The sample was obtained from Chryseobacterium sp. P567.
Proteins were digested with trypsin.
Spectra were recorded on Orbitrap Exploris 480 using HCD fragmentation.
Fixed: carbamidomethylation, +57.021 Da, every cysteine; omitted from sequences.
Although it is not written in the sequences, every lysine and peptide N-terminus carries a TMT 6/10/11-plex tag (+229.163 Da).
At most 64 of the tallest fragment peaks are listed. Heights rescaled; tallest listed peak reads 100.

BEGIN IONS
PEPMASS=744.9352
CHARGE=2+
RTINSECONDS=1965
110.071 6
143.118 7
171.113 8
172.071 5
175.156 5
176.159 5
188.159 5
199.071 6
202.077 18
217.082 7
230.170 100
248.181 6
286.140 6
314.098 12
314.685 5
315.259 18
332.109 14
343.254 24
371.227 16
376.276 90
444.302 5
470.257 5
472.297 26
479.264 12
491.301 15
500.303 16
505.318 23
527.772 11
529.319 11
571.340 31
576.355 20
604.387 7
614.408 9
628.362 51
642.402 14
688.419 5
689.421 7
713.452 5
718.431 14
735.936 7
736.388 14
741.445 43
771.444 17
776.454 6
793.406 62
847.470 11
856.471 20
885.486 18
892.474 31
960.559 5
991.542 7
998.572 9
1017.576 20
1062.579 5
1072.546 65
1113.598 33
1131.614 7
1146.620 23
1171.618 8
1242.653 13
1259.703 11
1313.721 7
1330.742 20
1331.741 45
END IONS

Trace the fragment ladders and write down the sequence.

Precursor at m/z 744.9352 and 2+, hence neutral mass 1487.856 Da.

The y series goes from the C-terminus, and its starting value is water plus a proton (19.018):
y1 376.276: +357.258 = K(+229.16)
y2 491.301: +115.025 = D
y3 604.387: +113.086 = L/I
y4 718.431: +114.044 = N
y5 847.470: +129.039 = E
y6 960.559: +113.089 = L/I
y7 1017.576: +57.017 = G
y8 1146.620: +129.044 = E
From the last y ion to the intact peptide (MH+): 342.24 = L/I with the terminal +229.16

b series, read from the N-terminus, starting from a proton (1.007):
b1 343.254: +342.247 = L/I with the terminal +229.16
b2 472.297: +129.043 = E
b3 529.319: +57.022 = G
b4 642.402: +113.083 = L/I
b5 771.444: +129.042 = E
b6 885.486: +114.042 = N
b7 998.572: +113.086 = L/I
b8 1113.598: +115.026 = D
Going from the last b ion to the whole peptide (MH+ minus water): 357.25 = K(+229.16)

Spectrum assigned to IEGLENIDK (calc. 1487.860 Da). The ladders do not distinguish L from I.

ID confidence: almost certain, 99%
Fragment annotation: 376.276 y1 | 491.301 y2 | 604.387 y3 | 718.431 y4 | 847.470 y5 | 960.559 y6 | 1017.576 y7 | 1146.620 y8 | 343.254 b1 | 472.297 b2 | 529.319 b3 | 642.402 b4 | 771.444 b5 | 885.486 b6 | 998.572 b7 | 1113.598 b8 | 315.259 a1 | 444.302 a2 | 614.408 a4 | 735.936 p-H2O++ | 230.170 tag ion